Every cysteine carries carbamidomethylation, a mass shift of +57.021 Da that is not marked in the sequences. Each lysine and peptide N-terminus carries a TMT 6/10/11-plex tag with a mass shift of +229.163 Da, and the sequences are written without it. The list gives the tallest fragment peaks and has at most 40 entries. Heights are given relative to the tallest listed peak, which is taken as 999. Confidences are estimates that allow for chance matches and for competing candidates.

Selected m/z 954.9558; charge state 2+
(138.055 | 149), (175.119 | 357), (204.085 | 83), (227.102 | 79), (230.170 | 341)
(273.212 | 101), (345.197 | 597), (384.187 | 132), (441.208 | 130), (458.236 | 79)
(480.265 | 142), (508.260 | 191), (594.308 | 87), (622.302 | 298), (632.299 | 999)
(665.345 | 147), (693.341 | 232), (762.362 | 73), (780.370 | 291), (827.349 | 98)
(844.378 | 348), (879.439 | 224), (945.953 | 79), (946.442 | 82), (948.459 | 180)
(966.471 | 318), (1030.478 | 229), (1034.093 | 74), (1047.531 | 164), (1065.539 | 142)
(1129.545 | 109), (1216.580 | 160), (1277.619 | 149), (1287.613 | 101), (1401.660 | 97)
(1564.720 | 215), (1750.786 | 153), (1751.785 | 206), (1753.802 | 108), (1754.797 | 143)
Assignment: DYNASVSVPDSSGPER, 0.99
Chemical formula: C77[13C]4H126N21[15N]O31; Mass error: -4.9 ppm; Explained intensity: 87%; From protein: Heterogeneous nuclear ribonucleoprotein K (Hnrnpk, P61979); Protein positions: 71-86; Protein's organism: Mus musculus; Precursor neutral mass: 1907.897 Da
Peak assignments: 175.119 (y1) | 458.236 (y4) | 632.299 (y6) | 844.378 (y8) | 1030.478 (y10) | 1129.545 (y11) | 1216.580 (y12) | 1287.613 (y13) | 1401.660 (y14) | 1564.720 (y15) | 345.197 (b1) | 508.260 (b2) | 622.302 (b3) | 693.341 (b4) | 780.370 (b5) | 879.439 (b6) | 966.471 (b7) | 1065.539 (b8) | 1277.619 (b10) | 384.187 (y3-NH3) | 441.208 (y4-NH3) | 827.349 (y8-NH3) | 762.362 (b5-H2O) | 948.459 (b7-H2O) | 1047.531 (b8-H2O) | 480.265 (a2) | 594.308 (a3) | 665.345 (a4) | 945.953 (precursor-H2O++) | 946.442 (precursor-NH3++) | 227.102 (internal PE) | 230.170 (intact tag)

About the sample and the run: Species: Mus musculus. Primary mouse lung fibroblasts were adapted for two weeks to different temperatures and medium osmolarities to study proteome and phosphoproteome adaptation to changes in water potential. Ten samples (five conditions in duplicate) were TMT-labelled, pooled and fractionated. Conditions of this sample: material: primary lung fibroblasts; tmt channels: control, hypoosmotic, hyperosmotic, low temperature, high temperature (duplicates) mixed in one run. Digestion: trypsin. Precursors were fragmented using HCD; instrument: Q Exactive.